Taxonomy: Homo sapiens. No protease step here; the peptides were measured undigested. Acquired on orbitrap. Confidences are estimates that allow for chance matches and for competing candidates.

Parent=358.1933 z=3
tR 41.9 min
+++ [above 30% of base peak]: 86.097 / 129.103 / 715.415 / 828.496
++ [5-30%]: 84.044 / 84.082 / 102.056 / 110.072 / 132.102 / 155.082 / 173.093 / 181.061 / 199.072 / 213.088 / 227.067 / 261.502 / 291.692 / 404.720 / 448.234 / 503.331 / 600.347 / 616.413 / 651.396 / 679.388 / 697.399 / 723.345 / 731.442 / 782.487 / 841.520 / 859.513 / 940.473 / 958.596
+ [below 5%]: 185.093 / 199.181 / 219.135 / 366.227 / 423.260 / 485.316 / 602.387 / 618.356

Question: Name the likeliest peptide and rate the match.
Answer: EDPDKRISI (99%)

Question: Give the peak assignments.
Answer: imm. E-H2O 84.044 | imm. K-NH3 84.082 | imm. L/I 86.097 | a1 102.056 | y1 132.102 | internal-DP-CO 185.093 | internal-DP 213.088 | y2 219.135 | b2-H2O 227.067 | y6++ 366.227 | y5 616.413 | internal-PDKRIS 697.399 | b6-H2O 723.345 | y6 731.442 | y7 828.496

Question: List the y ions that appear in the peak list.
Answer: y1, y2, y5, y6 and y7.

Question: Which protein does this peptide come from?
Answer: Histone deacetylase 2 (HDAC2, Q92769), residues 400 to 408.